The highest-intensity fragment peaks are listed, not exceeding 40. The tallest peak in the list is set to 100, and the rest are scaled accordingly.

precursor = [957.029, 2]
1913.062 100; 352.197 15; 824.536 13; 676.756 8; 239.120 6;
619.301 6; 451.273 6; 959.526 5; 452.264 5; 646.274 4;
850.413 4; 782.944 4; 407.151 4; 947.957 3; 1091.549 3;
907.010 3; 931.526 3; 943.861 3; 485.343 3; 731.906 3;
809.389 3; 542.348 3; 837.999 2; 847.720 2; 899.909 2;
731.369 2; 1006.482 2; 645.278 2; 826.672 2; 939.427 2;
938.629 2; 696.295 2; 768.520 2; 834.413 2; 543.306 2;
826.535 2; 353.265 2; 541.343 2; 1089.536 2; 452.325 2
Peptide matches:
1. THIVGSDEHLGILGPVIR (confidence 60%)
2. something unlisted (confidence 40%)
Observed mass: 1912.043 Da
Peak identities:
1913.062 100 precursor; 352.197 15 b3; 824.536 13 y8; 676.756 8 unassigned; 239.120 6 unassigned;
619.301 6 unassigned; 451.273 6 b4; 959.526 5 unassigned; 452.264 5 unassigned; 646.274 4 unassigned;
850.413 4 unassigned; 782.944 4 unassigned; 407.151 4 unassigned; 947.957 3 unassigned; 1091.549 3 unassigned;
907.010 3 unassigned; 931.526 3 unassigned; 943.861 3 unassigned; 485.343 3 unassigned; 731.906 3 y14^2;
809.389 3 unassigned; 542.348 3 unassigned; 837.999 2 unassigned; 847.720 2 unassigned; 899.909 2 unassigned;
731.369 2 unassigned; 1006.482 2 unassigned; 645.278 2 unassigned; 826.672 2 unassigned; 939.427 2 unassigned;
938.629 2 unassigned; 696.295 2 unassigned; 768.520 2 unassigned; 834.413 2 unassigned; 543.306 2 unassigned;
826.535 2 unassigned; 353.265 2 unassigned; 541.343 2 y5; 1089.536 2 b10; 452.325 2 unassigned

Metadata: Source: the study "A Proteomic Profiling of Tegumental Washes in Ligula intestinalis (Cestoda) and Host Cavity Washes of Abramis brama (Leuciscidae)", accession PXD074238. Recorded for this sample: extract: PBS wash with protease inhibitors. Digested with trypsin. Recorded on timsTOF Pro.